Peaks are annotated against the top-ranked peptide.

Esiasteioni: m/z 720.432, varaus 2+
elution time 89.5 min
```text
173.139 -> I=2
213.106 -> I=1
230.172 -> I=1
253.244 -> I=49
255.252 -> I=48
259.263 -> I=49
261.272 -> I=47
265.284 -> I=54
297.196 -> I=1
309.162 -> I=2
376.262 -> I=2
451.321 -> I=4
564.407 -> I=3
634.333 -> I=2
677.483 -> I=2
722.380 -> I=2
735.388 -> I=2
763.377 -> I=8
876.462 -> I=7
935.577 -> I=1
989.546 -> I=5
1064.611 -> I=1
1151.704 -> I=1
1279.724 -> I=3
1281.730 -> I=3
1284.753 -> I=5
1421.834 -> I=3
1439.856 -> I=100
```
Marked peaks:
451.321  y1
564.407  y2
677.483  y3
935.577  y5
1064.611  y6
634.333  b3
763.377  b4
876.462  b5
989.546  b6
735.388  a4
1439.856  precursor
What it could be:
  [+304.2071]-AEEELIK[+304.2071] | 90%
Modifications: a TMTpro tag on the N-terminus and a TMTpro tag on K7
Chemical formula: C52[13C]14H112N10[15N]4O20
Share of listed intensity explained: 33%
Cleavages seen: 6 of 6
Precursor neutral mass: 1438.849 Da
Residues whose order the peaks leave open: none

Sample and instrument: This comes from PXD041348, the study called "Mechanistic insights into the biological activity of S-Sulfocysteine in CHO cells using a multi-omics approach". Sample source (organism): Cricetulus griseus. The sample: run type: fraction series; strain: CHO-K1 GS; material: cells; extract: tryptic peptides, high pH reversed-phase fraction; fraction: fraction 1. Proteins were subjected to digestion with trypsin. The mass spectrometer used for acquisition was timsTOF Pro.